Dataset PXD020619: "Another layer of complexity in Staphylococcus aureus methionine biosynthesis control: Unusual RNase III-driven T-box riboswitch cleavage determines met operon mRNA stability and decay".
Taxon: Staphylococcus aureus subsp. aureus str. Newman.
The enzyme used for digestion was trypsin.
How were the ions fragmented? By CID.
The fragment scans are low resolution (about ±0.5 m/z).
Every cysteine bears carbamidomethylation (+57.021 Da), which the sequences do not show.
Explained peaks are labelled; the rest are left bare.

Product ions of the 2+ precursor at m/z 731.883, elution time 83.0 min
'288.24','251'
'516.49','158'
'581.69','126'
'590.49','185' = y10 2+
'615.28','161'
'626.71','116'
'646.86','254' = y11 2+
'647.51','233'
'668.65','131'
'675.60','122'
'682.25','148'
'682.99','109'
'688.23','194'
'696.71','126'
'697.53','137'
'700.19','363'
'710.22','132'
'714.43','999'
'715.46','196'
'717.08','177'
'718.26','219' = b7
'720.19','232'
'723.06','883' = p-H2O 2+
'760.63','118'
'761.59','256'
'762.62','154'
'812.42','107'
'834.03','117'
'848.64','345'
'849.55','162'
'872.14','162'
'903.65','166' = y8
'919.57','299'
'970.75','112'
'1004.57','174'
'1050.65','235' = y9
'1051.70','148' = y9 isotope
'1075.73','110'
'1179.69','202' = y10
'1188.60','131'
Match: VAIEM[Oxidation]ASPLGWHK[Label:13C(6)15N(2)] (45%); VAIEMASPLGW[Oxidation]HK[Label:13C(6)15N(2)] (30%); VAIEMASPLGWH[Oxidation]K[Label:13C(6)15N(2)] (20%); VAIEMASP[Oxidation]LGWHK[Label:13C(6)15N(2)] (5%)
Source protein: Transketolase (tkt, P66962) | Location: 609-621 | Species: Staphylococcus aureus | Observed mass: 1461.751 Da